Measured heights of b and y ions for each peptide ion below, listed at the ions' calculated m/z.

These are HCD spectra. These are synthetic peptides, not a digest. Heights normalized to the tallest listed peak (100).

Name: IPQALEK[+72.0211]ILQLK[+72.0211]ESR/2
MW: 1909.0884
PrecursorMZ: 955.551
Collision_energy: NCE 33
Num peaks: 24
175.1190 12 y1
211.1441 25 b2
262.1510 26 y2
339.2027 17 b3
391.1936 19 y3
410.2398 73 b4
523.3239 13 b5
591.3097 29 y4
652.3665 16 b6
704.3937 27 y5
832.4523 52 y6
852.4825 26 b7
868.4957 3 b14++
899.0095 29 y14++
945.5364 100 y7
965.5666 13 b8
1058.6205 73 y8
1206.7092 3 b10
1258.7366 71 y9
1387.7792 89 y10
1500.8632 59 y11
1571.9003 63 y12
1699.9589 22 y13
1797.0116 3 y14

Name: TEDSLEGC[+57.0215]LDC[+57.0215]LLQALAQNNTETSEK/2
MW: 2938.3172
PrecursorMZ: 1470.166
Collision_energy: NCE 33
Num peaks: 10
231.0975 22 b2
363.1874 15 y3
464.2351 31 y4
694.3254 24 y6
922.4113 58 y8
1050.4698 27 y9
1121.5070 100 y10
1234.5909 38 y11
1305.6281 42 y12
1433.6866 32 y13

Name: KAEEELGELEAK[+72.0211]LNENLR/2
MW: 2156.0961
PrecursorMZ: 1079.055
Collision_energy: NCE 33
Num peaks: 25
175.1190 26 y1
200.1394 8 b2
288.2030 8 y2
329.1819 18 b3
402.2459 13 y3
458.2245 11 b4
587.2672 15 b5
645.3315 20 y5
700.3512 18 b6
757.3727 5 b7
758.4155 27 y6
886.4153 18 b8
958.5316 29 y7
999.4993 7 b9
1029.5687 47 y8
1128.5419 7 b10
1158.6113 47 y9
1199.5790 6 b11
1271.6954 49 y10
1400.7380 20 y11
1457.7594 100 y12
1570.8435 40 y13
1699.8861 19 y14
1828.9287 7 y15
1957.9713 5 y16